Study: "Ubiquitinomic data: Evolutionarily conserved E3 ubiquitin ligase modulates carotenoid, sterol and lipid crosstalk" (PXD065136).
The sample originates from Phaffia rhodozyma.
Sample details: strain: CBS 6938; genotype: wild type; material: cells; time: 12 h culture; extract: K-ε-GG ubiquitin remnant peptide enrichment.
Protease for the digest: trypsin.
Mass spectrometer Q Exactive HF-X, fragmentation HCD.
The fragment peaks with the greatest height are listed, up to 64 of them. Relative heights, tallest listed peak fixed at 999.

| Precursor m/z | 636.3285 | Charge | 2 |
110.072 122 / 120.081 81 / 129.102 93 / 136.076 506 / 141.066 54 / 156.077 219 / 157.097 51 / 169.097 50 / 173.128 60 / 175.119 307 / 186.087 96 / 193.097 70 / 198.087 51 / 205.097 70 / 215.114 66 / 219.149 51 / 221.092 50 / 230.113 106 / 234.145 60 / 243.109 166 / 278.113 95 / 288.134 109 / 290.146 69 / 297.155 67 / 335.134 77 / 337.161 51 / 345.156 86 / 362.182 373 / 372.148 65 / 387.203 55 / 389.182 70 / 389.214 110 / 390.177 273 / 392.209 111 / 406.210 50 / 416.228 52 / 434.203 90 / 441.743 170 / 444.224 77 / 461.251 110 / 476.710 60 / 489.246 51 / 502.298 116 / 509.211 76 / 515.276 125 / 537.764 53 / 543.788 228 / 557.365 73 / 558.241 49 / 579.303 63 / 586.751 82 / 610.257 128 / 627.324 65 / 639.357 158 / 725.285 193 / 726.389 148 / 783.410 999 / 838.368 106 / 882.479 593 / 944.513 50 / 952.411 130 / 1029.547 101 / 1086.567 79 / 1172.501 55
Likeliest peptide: GGAGFVGSHLVDR - almost certain, 99%
Modifications: none | Calculated mass: 1270.6418 Da | Precursor error: +0.5 ppm | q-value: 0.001 | Protein match: UDP-glucuronate decarboxylase (A0A0F7SHV6) | Location: 95-107 | Organism: Phaffia rhodozyma | Observed mass: 1270.642 Da | Stretches of unproven order: none
Ions assigned:
175.12 → y1
290.15 → y2
389.21 → y3
502.30 → y4
639.36 → y5
726.39 → y6
783.41 → y7
392.21 → y7^2
882.48 → y8
441.74 → y8^2
1029.55 → y9
515.28 → y9^2
1086.57 → y10
543.79 → y10^2
579.30 → y11^2
186.09 → b3
243.11 → b4
390.18 → b5
489.25 → b6
215.11 → a4
362.18 → a5
461.25 → a6
627.32 → precursor-H2O^2
129.10 → internal VG-CO
157.10 → internal VG
205.10 → internal GF
110.07 → imm H
120.08 → imm F